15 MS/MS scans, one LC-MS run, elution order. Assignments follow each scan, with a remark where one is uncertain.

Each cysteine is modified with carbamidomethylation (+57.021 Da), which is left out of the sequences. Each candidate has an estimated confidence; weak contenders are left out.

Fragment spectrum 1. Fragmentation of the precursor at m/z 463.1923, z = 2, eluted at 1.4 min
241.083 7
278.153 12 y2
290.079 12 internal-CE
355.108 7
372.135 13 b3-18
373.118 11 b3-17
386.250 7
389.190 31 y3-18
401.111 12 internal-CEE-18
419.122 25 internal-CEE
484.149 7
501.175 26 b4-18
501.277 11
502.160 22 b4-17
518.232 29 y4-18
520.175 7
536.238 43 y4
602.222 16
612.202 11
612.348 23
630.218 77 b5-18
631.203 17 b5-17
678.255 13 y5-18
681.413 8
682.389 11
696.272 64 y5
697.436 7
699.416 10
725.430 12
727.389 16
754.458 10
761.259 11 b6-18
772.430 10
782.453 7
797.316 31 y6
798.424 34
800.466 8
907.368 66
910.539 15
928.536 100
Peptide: QTCEEMK
Posterior probability: 90%
Mods: only the fixed ones | Bond coverage: 4 of 6 | Observed mass: 924.370 Da | Order not shown by the fragments: M6-K7

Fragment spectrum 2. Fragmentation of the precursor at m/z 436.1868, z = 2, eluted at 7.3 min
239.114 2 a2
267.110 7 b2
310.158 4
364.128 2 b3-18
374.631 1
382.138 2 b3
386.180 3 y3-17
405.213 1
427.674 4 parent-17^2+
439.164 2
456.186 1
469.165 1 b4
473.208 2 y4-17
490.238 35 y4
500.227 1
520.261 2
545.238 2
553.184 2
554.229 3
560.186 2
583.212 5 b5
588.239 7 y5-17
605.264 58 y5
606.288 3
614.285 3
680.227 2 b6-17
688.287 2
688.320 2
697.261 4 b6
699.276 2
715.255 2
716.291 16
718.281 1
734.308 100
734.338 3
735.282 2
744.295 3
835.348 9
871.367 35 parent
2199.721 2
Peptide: [Acetyl]-SHDSNNR
Posterior probability: 95%
Mods: acetylation on the N-terminus | Bond coverage: 5 of 6 | Observed mass: 870.359 Da | Order not shown by the fragments: S1-H2

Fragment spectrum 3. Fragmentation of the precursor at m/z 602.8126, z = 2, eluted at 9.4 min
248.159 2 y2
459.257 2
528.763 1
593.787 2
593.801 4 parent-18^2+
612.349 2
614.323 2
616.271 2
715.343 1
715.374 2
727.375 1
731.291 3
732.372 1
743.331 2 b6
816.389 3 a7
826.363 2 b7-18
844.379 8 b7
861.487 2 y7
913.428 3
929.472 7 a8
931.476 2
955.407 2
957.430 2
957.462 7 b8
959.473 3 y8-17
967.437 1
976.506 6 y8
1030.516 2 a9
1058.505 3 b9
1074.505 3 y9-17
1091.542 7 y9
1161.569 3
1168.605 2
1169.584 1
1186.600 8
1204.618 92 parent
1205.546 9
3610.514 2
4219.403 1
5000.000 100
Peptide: IDDNRETITK
Posterior probability: 99%
Mods: none | Bond coverage: 7 of 9 | Observed mass: 1203.611 Da | Order not shown by the fragments: N4-E6

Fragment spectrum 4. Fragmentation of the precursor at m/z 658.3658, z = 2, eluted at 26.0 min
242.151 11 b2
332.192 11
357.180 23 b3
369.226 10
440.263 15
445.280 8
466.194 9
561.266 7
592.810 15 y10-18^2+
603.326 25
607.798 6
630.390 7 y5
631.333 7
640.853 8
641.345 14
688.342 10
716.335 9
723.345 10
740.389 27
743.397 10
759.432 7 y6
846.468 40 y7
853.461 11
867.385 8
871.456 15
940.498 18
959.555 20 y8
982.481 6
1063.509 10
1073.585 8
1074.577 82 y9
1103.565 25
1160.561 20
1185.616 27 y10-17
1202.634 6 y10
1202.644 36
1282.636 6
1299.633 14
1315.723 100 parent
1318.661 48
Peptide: LQDLSEKLQNK
Posterior probability: 98%
Mods: none | Bond coverage: 6 of 10 | Observed mass: 1314.717 Da | Order not shown by the fragments: K7-K11

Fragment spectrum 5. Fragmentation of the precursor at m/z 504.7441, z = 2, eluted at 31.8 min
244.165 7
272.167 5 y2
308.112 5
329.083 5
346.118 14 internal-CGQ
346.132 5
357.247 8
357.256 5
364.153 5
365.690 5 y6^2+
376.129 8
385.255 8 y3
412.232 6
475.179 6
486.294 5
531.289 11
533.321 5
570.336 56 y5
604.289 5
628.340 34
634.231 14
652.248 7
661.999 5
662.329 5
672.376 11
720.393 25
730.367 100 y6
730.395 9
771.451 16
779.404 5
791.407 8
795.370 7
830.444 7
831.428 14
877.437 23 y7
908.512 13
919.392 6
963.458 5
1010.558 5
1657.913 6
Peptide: MFCGQIPR
Posterior probability: 90%
Mods: only the fixed ones | Bond coverage: 5 of 7 | Observed mass: 1007.474 Da | Order not shown by the fragments: G4-Q5, P7-R8

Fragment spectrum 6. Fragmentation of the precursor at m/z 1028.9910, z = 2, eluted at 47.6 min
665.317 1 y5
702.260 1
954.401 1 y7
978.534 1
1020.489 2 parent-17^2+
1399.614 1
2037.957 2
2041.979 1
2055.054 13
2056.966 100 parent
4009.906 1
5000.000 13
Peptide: ISDVNKDFAICETYPER
Posterior probability: 60%
Observed mass: 2055.967 Da

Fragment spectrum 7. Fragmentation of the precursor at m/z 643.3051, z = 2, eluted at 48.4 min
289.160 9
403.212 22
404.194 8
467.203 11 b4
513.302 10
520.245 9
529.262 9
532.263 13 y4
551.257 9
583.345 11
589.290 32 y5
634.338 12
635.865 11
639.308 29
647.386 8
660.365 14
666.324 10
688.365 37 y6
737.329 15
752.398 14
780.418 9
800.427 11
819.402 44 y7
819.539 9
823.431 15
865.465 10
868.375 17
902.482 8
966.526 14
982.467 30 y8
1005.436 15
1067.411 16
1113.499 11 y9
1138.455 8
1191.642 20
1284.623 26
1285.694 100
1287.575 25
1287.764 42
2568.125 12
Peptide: ATMYMVGIEDR
Posterior probability: 95%
Mods: none | Bond coverage: 6 of 10 | Observed mass: 1284.596 Da | Order not shown by the fragments: A1-T2, I8-R11

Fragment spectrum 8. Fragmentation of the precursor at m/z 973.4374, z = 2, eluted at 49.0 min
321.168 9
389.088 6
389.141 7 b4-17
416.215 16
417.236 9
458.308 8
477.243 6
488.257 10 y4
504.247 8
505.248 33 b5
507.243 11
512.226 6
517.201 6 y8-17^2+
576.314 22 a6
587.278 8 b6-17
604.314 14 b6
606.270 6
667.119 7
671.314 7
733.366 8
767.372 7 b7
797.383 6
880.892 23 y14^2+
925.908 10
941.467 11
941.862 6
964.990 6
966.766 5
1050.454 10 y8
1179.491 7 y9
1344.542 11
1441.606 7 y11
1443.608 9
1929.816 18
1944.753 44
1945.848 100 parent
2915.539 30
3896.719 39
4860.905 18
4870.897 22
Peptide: GQYGVVYECESWANQR
Posterior probability: 90%
Mods: only the fixed ones | Bond coverage: 6 of 15 | Observed mass: 1944.860 Da | Order not shown by the fragments: G1-Q2, Y3-V5, C9-W12, A13-R16

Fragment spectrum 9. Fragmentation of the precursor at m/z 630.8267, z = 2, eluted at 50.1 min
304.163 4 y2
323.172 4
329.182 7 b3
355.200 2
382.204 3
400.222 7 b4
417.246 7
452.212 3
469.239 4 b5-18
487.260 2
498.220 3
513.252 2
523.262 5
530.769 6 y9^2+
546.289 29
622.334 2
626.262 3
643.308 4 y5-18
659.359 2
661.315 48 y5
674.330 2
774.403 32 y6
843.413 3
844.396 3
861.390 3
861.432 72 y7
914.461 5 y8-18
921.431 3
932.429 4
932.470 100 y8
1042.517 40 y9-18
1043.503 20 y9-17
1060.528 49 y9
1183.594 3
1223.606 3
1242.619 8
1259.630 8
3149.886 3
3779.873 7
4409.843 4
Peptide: SLQASLEEVER
Posterior probability: 99%
Mods: none | Bond coverage: 6 of 10 | Observed mass: 1259.639 Da | Order not shown by the fragments: S1-L2, E7-V9, E10-R11

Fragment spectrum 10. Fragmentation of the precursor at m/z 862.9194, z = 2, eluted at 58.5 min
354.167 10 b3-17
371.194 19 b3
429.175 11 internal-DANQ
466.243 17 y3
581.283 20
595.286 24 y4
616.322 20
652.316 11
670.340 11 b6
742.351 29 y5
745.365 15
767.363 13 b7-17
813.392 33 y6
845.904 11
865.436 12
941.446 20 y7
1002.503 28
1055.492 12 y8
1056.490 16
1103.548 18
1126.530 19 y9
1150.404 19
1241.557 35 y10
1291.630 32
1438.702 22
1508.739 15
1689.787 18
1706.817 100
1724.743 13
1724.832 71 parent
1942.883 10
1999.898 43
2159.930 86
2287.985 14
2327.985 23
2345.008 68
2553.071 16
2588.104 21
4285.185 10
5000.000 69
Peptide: QLEIDANQAFEQYR
Posterior probability: 99%
Mods: none | Bond coverage: 9 of 13 | Observed mass: 1723.824 Da | Order not shown by the fragments: Q1-E3, Q12-R14

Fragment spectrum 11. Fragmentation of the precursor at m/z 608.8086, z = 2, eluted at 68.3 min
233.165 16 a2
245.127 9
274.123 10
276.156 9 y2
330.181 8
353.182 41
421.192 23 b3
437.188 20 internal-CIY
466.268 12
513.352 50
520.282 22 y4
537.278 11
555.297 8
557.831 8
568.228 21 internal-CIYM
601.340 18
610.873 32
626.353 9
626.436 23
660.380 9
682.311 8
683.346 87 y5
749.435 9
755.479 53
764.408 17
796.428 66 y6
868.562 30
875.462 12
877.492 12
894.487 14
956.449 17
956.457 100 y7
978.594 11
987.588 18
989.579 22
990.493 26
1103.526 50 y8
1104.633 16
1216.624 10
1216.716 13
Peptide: LFCIYMIEK
Posterior probability: 98%
Mods: only the fixed ones | Bond coverage: 6 of 8 | Observed mass: 1215.603 Da | Order not shown by the fragments: M6-I7, E8-K9

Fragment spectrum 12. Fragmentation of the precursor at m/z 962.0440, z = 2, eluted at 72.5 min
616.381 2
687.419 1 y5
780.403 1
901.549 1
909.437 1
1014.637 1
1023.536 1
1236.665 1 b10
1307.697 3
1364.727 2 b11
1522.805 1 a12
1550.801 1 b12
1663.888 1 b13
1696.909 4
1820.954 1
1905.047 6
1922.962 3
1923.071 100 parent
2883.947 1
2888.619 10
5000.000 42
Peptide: IYIEQYIEALQWILK
Posterior probability: 85%
Mods: none | Bond coverage: 4 of 14 | Observed mass: 1922.073 Da | Order not shown by the fragments: I1-L10, L14-K15

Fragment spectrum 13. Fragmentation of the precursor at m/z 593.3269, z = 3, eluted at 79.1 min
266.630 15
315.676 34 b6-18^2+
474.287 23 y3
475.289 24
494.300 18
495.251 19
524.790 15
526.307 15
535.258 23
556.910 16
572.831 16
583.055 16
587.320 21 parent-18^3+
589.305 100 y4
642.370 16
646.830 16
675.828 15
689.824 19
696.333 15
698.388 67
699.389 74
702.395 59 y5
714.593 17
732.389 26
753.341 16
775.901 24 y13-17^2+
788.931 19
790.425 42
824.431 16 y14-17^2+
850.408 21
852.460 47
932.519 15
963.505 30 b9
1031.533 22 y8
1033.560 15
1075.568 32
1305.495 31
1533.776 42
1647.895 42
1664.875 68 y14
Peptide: LPAQHTVTDILDIWR
Posterior probability: 60%
Competing matches: LLPHVYENIGFVFTK with an M+1 precursor (15%)
More than one peptide fits the precursor and some of the fragments.
Observed mass: 1776.959 Da

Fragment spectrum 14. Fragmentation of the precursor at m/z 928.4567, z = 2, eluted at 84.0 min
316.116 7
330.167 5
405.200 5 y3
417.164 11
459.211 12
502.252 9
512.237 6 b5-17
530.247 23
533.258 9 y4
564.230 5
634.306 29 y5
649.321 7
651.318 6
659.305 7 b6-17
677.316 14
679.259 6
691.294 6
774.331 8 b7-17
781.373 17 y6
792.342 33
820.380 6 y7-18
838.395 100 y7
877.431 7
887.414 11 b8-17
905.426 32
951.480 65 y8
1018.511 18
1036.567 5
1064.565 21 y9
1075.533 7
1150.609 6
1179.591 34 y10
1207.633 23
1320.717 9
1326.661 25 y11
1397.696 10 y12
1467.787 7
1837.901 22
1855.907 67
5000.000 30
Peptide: LTNEAFDILGFTQEEK with an M+1 precursor
Posterior probability: 90%
Mods: none | Bond coverage: 10 of 15 | Observed mass: 1854.899 Da (M+1 peak) | Order not shown by the fragments: L1-E4, E14-K16

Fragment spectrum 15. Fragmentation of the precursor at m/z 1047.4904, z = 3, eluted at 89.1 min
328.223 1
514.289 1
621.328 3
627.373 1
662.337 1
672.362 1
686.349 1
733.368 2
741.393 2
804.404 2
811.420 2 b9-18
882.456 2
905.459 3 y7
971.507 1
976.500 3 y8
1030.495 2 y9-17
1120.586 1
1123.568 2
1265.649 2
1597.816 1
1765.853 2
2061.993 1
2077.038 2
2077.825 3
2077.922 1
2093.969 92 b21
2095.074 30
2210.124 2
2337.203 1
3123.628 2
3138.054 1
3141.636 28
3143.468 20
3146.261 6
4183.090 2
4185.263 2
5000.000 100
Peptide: IVGSGPNGFRCLVGCSNSSGSAANQLDYPR
Posterior probability: 60%
Observed mass: 3139.449 Da

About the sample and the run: The origin of the sample is Adineta vaga. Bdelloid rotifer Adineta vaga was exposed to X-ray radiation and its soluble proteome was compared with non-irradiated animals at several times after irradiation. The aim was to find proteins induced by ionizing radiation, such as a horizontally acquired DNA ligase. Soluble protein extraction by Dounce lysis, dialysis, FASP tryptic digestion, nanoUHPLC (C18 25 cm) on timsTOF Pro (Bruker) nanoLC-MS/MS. Sample conditions: material: whole animal soluble protein extract. The peptides result from digestion with trypsin. Instrument for these spectra: timsTOF Pro.